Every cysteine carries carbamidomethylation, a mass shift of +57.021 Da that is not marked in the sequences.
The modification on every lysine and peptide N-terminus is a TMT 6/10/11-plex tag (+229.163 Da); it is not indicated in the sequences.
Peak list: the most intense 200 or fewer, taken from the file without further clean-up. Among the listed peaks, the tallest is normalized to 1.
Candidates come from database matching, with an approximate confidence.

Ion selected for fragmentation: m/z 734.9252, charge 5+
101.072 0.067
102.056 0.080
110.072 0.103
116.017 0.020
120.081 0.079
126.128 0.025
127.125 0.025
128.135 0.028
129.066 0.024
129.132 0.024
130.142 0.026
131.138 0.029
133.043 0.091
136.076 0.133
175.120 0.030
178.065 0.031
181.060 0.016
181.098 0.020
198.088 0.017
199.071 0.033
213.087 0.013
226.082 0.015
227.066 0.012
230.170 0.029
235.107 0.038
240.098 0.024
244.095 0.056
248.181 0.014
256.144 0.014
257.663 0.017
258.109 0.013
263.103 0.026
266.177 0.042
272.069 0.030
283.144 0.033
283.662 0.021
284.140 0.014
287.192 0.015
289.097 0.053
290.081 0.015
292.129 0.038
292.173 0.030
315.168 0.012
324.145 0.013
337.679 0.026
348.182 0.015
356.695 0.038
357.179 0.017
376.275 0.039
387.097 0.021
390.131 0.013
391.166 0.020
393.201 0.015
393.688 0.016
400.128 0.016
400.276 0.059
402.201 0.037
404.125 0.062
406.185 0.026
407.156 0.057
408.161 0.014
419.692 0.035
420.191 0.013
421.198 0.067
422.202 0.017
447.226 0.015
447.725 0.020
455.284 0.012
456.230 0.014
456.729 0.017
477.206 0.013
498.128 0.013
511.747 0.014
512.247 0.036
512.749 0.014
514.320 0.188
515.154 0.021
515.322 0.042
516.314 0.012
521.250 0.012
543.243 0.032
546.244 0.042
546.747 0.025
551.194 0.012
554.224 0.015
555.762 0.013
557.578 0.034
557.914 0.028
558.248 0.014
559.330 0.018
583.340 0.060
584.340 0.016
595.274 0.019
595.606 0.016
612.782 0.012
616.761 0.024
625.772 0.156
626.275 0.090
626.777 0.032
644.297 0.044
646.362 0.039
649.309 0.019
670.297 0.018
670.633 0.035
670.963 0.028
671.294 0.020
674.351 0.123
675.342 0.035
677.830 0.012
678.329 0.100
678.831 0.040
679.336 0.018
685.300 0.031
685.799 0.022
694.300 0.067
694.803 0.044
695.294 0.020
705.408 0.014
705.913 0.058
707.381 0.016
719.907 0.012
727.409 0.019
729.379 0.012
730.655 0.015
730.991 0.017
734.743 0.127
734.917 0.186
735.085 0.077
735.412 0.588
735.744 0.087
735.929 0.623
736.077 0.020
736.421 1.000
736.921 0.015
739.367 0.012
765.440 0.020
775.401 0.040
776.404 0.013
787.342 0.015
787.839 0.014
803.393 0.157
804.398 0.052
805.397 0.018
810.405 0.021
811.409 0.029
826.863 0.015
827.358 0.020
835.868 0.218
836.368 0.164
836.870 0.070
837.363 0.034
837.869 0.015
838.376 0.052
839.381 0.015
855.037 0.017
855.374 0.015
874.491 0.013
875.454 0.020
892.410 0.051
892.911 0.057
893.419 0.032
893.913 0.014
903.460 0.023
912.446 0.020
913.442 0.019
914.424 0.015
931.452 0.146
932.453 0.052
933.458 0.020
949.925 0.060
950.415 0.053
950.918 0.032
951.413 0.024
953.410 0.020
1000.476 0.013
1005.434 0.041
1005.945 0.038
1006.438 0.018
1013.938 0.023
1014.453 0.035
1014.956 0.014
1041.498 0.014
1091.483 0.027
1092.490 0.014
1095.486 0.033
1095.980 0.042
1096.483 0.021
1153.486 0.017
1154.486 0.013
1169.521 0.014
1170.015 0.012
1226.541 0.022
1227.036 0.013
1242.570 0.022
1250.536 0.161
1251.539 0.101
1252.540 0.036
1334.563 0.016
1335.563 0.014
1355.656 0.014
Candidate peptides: {"GLNCEQCQDFYQDLPWHPAEDGHTHACR": 0.99}
Chemical formula: C153[13C]4H225N46[15N]O50S3; Monoisotopic mass: 3669.5775 Da; Mass error: +3.3 ppm; Matched intensity: 48%; Taxon: Rattus norvegicus; Observed mass: 3669.590 Da
Marked peaks: 175.120 [y1], 406.185 [y3], 543.243 [y4], 644.297 [y5], 838.376 [y7], 419.692 [y7²⁺], 953.410 [y8], 477.206 [y8²⁺], 1153.486 [y10], 1250.536 [y11], 625.772 [y11²⁺], 694.300 [y12²⁺], 787.342 [y13²⁺], 835.868 [y14²⁺], 557.578 [y14³⁺], 892.410 [y15²⁺], 595.274 [y15³⁺], 949.925 [y16²⁺], 1095.486 [y18²⁺], 730.655 [y18³⁺], 1226.541 [y20²⁺], 287.192 [b1], 400.276 [b2], 514.320 [b3], 674.351 [b4], 803.393 [b5], 931.452 [b6], 1091.483 [b7], 1334.563 [b9], 616.761 [y11-H2O²⁺], 685.300 [y12-H2O²⁺], 826.863 [y14-H2O²⁺], 827.358 [y14-NH3²⁺], 1005.434 [y17-NH3²⁺], 914.424 [b6-NH3], 775.401 [a5], 903.460 [a6], 235.107 [internal DF-CO], 240.098 [internal EQ-H2O], 244.095 [internal QD], 256.144 [internal PW-CO], 258.109 [internal EQ], 263.103 [internal DF], 272.069 [internal CE-H2O], 284.140 [internal PW], 289.097 [internal QC], 290.081 [internal CE], 292.129 [internal YQ], 324.145 [internal WH], 357.179 [internal QDL], 404.125 [internal NCE], 407.156 [internal YQD], 421.198 [internal PWH], 551.194 [internal CQDF], 554.224 [internal QDFY], 101.072 [immonium Q], 102.056 [immonium E], 110.072 [immonium H], 120.081 [immonium F], 133.043 [immonium C(cam)], 136.076 [immonium Y], 230.170 [whole tag], 126.128 [reporter], 127.125 [reporter], 128.135 [reporter], 129.132 [reporter], 130.142 [reporter], 131.138 [reporter], 408.161 [internal YQD isotope], 420.191 [y7²⁺ isotope], 422.202 [internal PWH isotope], 515.322 [b3 isotope], 557.914 [y14³⁺ isotope], 558.248 [y14³⁺ 2nd isotope], 595.606 [y15³⁺ isotope], 626.275 [y11²⁺ isotope], 626.777 [y11²⁺ 2nd isotope], 685.799 [y12-H2O²⁺ isotope], 694.803 [y12²⁺ isotope], 730.991 [y18³⁺ isotope], 776.404 [a5 isotope], 787.839 [y13²⁺ isotope], 804.398 [b5 isotope], 805.397 [b5 2nd isotope], 836.368 [y14²⁺ isotope], 836.870 [y14²⁺ 2nd isotope], 839.381 [y7 isotope], 892.911 [y15²⁺ isotope], 893.419 [y15²⁺ 2nd isotope], 893.913 [y15²⁺ 3rd isotope], 932.453 [b6 isotope], 933.458 [b6 2nd isotope], 1092.490 [b7 isotope], 1095.980 [y18²⁺ isotope], 1096.483 [y18²⁺ 2nd isotope], 1154.486 [y10 isotope], 1227.036 [y20²⁺ isotope], 1251.539 [y11 isotope], 1252.540 [y11 2nd isotope], 1335.563 [b9 isotope]

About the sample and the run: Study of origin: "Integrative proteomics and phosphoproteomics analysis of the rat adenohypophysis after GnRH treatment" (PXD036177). The sample originates from Rattus norvegicus. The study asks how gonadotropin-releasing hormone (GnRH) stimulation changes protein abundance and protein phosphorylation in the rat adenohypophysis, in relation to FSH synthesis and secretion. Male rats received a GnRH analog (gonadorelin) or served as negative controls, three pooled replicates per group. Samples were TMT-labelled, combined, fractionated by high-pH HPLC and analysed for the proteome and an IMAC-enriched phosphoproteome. Conditions of this sample: material: adenohypophysis; multiplexed conditions: negative control and GnRH (gonadorelin) treated. Protease for the digest: trypsin. Precursors were fragmented using HCD; instrument: Q Exactive HF.